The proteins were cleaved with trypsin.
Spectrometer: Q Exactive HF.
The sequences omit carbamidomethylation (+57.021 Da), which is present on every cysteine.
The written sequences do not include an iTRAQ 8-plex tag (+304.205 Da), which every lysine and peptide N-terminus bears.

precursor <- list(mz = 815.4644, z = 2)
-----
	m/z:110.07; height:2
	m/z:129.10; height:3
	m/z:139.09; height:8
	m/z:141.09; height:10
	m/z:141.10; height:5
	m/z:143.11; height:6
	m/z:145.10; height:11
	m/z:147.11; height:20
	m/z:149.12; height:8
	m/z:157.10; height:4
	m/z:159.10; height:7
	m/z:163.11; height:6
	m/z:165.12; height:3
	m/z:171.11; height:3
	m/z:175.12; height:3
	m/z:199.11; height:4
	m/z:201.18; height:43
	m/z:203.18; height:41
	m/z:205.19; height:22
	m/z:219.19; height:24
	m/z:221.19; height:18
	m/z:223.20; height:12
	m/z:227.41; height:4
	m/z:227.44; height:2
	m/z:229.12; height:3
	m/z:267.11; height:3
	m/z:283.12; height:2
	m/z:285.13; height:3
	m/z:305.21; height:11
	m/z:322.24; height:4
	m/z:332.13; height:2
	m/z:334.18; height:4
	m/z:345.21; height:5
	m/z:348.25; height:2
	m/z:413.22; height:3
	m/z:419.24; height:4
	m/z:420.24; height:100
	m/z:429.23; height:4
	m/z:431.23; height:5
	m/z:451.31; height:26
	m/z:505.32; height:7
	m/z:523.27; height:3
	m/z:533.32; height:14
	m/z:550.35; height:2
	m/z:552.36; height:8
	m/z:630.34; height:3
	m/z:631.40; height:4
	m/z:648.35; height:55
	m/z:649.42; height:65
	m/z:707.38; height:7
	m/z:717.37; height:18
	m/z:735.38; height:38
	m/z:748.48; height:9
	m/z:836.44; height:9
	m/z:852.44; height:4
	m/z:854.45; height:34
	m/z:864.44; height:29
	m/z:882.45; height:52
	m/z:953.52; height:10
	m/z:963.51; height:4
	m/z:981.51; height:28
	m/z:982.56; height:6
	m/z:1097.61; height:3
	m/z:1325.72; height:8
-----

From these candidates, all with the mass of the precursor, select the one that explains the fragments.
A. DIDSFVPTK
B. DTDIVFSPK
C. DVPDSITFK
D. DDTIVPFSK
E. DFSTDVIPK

Option A. The b and y ions that match come to 11 for A, 2 for B, 2 for C, 2 for D and 2 for E.

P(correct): 99%
Matched peaks: 420.24 = b1; 649.42 = y3; 648.35 = b3; 882.45 = b5; 735.38 = b4; 854.45 = a5; 864.44 = b5-H2O; 981.51 = b6; 451.31 = y1; 717.37 = b4-H2O; 533.32 = b2; 305.21 = cleaved tag; 953.52 = a6; 748.48 = y4; 552.36 = y2; 707.38 = a4; 505.32 = a2; 199.11 = int PT; 631.40 = y3-H2O; 630.34 = b3-H2O; 171.11 = int PT-CO; 1097.61 = y7